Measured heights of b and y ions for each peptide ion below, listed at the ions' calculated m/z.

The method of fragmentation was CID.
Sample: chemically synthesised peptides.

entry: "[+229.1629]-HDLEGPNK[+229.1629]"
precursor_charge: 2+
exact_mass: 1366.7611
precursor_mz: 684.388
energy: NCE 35
productMz: [367.229,376.276,387.221,439.732,443.763,482.256,490.319,496.754,501.277,587.371,595.340,644.393,724.383,773.435,781.404,878.457,886.520,992.500,1001.547]
ab: [17,40,3,2,2,86,7,2,2,24,26,100,66,24,15,3,66,17,36]
assignment: ["b_1","y_1","y_5^2","b_6^2","y_6^2","b_2","y_2","b_7^2","y_7^2","y_3","b_3","y_4","b_4","y_5","b_5","b_6","y_6","b_7","y_7"]

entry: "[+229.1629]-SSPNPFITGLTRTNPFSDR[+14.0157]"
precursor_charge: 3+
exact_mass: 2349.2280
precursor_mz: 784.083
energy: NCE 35
productMz: [317.202,318.161,404.234,538.262,615.330,635.315,639.333,689.857,712.383,746.399,749.358,750.922,801.446,850.405,858.468,859.451,868.460,906.994,925.481,972.535,974.008,980.528,1017.524,1024.044,1073.583,1081.558,1130.604,1243.688,1344.736]
ab: [4,1,6,1,28,7,3,3,2,3,5,6,2,8,18,16,9,2,2,7,15,6,15,3,8,100,2,2,1]
assignment: ["b_1","y_5^2","b_2","y_4","b_4","y_5","y_11^2","y_12^2","b_5","y_13^2","y_6","b_12^2","b_13^2","y_7","b_14^2","b_6","y_15^2","b_15^2","y_16^2","b_7","y_17^2","b_16^2","y_18^2","b_17^2","b_8","b_18^2","b_9","b_10","b_11"]

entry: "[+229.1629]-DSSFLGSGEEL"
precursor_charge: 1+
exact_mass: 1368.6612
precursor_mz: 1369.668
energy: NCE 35
productMz: [432.229,519.261,591.262,666.330,704.346,779.414,836.435,851.415,923.467,980.489,1025.479,1109.531,1238.574]
ab: [6,18,1,51,2,68,38,2,31,22,9,83,100]
assignment: ["b_2","b_3","y_6","b_4","y_7","b_5","b_6","y_8","b_7","b_8","y_10","b_9","b_10"]

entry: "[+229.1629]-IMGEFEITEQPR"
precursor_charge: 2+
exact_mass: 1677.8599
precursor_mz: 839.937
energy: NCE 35
productMz: [272.172,343.254,400.230,474.295,529.273,531.316,630.321,660.359,743.405,807.427,872.447,936.470,1019.516,1049.554,1148.558,1150.602,1205.580,1279.644,1336.620,1407.703,1504.755]
ab: [7,55,36,29,8,11,22,45,48,25,16,69,46,36,9,16,52,41,100,30,7]
assignment: ["y_2","b_1","y_3","b_2","y_4","b_3","y_5","b_4","y_6","b_5","y_7","b_6","y_8","b_7","y_9","b_8","y_10","b_9","y_11","b_10","b_11"]

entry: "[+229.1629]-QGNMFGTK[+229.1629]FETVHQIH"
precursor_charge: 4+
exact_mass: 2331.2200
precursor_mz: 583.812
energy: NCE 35
productMz: [267.643,269.161,317.177,358.229,367.701,397.219,415.250,456.593,505.756,509.282,529.293,534.278,558.305,601.985,633.347,640.000,646.010,659.007,660.334,661.868,684.385,688.696,726.391,734.394,735.402,763.420,799.924,807.402,836.954,850.448,863.437,864.424,899.982,902.474,968.511,1010.505]
ab: [5,3,2,4,8,5,7,2,13,9,40,24,14,3,8,7,16,7,68,58,16,17,85,30,29,100,12,8,29,8,6,7,12,3,2,11]
assignment: ["y_4^2","y_2","y_5^2","b_1","y_6^2","y_3","b_2","y_9^3","y_8^2","y_11^3","b_3","y_4","y_12^3","y_13^3","y_5","y_14^3","b_13^3","y_15^3","b_4","b_8^2","y_9^2","b_14^3","b_15^3","y_6","b_9^2","y_11^2","b_10^2","b_5","y_12^2","b_11^2","y_7","b_6","b_12^2","y_13^2","b_13^2","y_8"]

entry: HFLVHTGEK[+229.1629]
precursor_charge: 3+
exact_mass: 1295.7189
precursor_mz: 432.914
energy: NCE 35
productMz: [285.135,317.677,332.197,368.200,376.276,396.711,398.219,400.727,450.261,461.233,497.287,505.318,506.803,562.340,580.337,634.346,663.387]
ab: [48,35,30,31,39,17,13,31,9,13,100,28,37,67,83,24,35]
assignment: ["b_2","b_5^2","y_4^2","b_6^2","y_1","b_7^2","b_3","y_5^2","y_6^2","b_8^2","b_4","y_2","y_7^2","y_3","y_8^2","b_5","y_4"]

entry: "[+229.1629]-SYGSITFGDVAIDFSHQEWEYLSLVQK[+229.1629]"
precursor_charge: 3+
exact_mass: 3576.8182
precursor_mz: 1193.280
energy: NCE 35
productMz: [376.276,458.805,480.266,504.334,537.287,540.337,603.403,604.858,624.319,697.898,716.487,737.403,762.419,803.519,826.448,838.451,894.978,916.603,938.494,963.975,985.519,1012.028,1028.005,1042.541,1069.541,1079.666,1092.526,1126.083,1157.568,1161.602,1208.709,1211.136,1250.087,1256.636,1268.650,1297.160,1327.673,1331.619,1370.695,1388.161,1394.788,1421.219,1431.677,1440.757,1477.760,1488.219,1521.276,1523.831,1537.753,1549.787,1555.784,1601.782,1631.319,1651.889,1702.853,1788.948,1789.885,1875.980,1926.943]
ab: [11,2,2,14,2,1,15,4,7,2,10,8,3,26,3,10,8,17,1,5,8,11,11,7,8,20,29,6,28,100,11,8,9,8,3,7,12,23,3,5,16,2,8,9,1,2,2,13,7,4,13,6,1,7,6,2,7,1,2]
assignment: ["y_1","y_6^2","b_2","y_2","b_3","y_7^2","y_3","y_8^2","b_4","y_9^2","y_4","b_5","y_10^2","y_5","y_11^2","b_6","y_12^2","y_6","y_13^2","b_16^2","b_7","y_14^2","b_17^2","b_8","y_15^2","y_7","b_18^2","y_16^2","b_9","y_17^2","y_8","y_18^2","b_20^2","b_10","y_19^2","y_20^2","b_11","b_21^2","y_21^2","b_22^2","y_9","y_22^2","b_23^2","b_12","y_23^2","b_24^2","y_24^2","y_10","b_25^2","y_25^2","b_13","b_26^2","y_26^2","y_11","b_14","y_12","b_15","y_13","b_16"]

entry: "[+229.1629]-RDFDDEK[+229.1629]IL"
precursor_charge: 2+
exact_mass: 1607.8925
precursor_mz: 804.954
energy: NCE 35
productMz: [386.271,501.298,602.444,648.367,682.864,731.486,739.406,763.394,846.513,878.421,961.540,1007.463,1108.609,1223.636]
ab: [11,13,26,6,35,100,53,100,84,90,3,10,19,19]
assignment: ["b_1","b_2","y_3","b_3","b_7^2","y_4","b_8^2","b_4","y_5","b_5","y_6","b_6","y_7","y_8"]

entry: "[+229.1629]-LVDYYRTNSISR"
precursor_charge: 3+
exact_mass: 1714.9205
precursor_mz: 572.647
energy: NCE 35
productMz: [175.119,262.151,343.254,375.235,417.233,442.323,462.267,498.765,520.292,557.350,576.310,580.296,627.838,637.810,671.354,677.358,687.344,720.413,727.896,771.412,883.476]
ab: [3,2,5,2,1,4,4,2,8,100,1,54,4,3,15,17,8,11,9,23,3]
assignment: ["y_1","y_2","b_1","y_3","y_7^2","b_2","y_4","y_8^2","b_6^2","b_3","y_5","y_9^2","b_8^2","y_10^2","b_9^2","y_6","y_11^2","b_4","b_10^2","b_11^2","b_5"]

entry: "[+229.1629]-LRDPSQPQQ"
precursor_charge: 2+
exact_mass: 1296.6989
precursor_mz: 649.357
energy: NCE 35
productMz: [275.135,343.254,356.221,372.188,399.737,463.766,499.355,500.246,512.293,576.322,587.278,614.382,684.331,798.467,799.358,926.526,955.459,1151.637]
ab: [2,3,3,45,2,18,5,5,14,80,7,100,43,5,3,63,5,5]
assignment: ["y_2","b_1","b_4^2","y_3","b_5^2","b_6^2","b_2","y_4","b_7^2","b_8^2","y_5","b_3","y_6","b_5","y_7","b_6","y_8","b_8"]

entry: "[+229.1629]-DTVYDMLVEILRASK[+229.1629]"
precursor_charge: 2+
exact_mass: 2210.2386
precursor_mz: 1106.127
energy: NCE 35
productMz: [345.197,376.276,446.245,463.308,523.332,534.345,545.313,690.446,694.928,708.377,752.442,803.530,823.404,833.974,839.458,874.976,883.508,916.614,918.492,934.032,954.444,1045.657,1067.528,1144.725,1166.596,1257.809,1295.639,1388.850,1408.723,1503.877,1521.807,1666.940,1677.908,1748.945,1766.008,1835.977,1867.056]
ab: [9,6,12,6,1,11,17,10,35,13,4,12,100,5,7,2,4,27,6,49,20,24,23,21,15,15,18,84,7,15,5,21,5,2,5,3,10]
assignment: ["b_1","y_1","b_2","y_2","y_7^2","y_3","b_3","y_4","y_10^2","b_4","y_11^2","y_5","b_5","y_12^2","b_12^2","b_13^2","y_13^2","y_6","b_14^2","y_14^2","b_6","y_7","b_7","y_8","b_8","y_9","b_9","y_10","b_10","y_11","b_11","y_12","b_12","b_13","y_13","b_14","y_14"]

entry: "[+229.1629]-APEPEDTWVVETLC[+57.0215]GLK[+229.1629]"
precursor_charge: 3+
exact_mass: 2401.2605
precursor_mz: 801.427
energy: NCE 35
productMz: [376.276,489.360,527.303,546.381,706.412,753.398,819.496,868.425,920.544,969.473,1049.586,1148.655,1155.552,1254.620,1353.689,1482.731]
ab: [88,20,10,65,100,2,18,2,18,8,8,5,12,22,12,5]
assignment: ["y_1","y_2","b_3","y_3","y_4","b_5","y_5","b_6","y_6","b_7","y_7","y_8","b_8","b_9","b_10","b_11"]